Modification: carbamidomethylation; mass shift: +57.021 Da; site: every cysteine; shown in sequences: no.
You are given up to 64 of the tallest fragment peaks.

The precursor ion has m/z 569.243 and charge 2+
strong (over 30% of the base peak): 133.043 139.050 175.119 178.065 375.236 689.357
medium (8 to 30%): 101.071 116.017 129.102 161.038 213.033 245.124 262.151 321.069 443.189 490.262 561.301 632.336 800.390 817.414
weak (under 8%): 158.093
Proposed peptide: CCQGAADLSR [high]
Molecular formula: C42H72N16O17S2
Cleavages seen: 8 of 9
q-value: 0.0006
Protein: Tenascin-N (Tnn, Q80Z71)
Residues: 131-140
Measured neutral mass: 1136.471 Da
Residues the ladder does not order: none
Identified fragments:
y1: 175.12
y2: 262.15
y3: 375.24
y4: 490.26
y5: 561.30
y6: 632.34
y7: 689.36
y8: 817.41
b2: 321.07
y1-17: 158.09
y2-17: 245.12
y8-17: 800.39
a1: 133.04
Q immonium: 101.07

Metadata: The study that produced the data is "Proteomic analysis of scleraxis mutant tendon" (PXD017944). The sample originates from Mus musculus. Sample conditions: material: plantaris tendon; genotype: wild type; treatment: mechanical overload; time: 7 days overload; extract: 4 M guanidine-HCl soluble fraction. The protease here was trypsin. The experiment used Q Exactive as its mass spectrometer.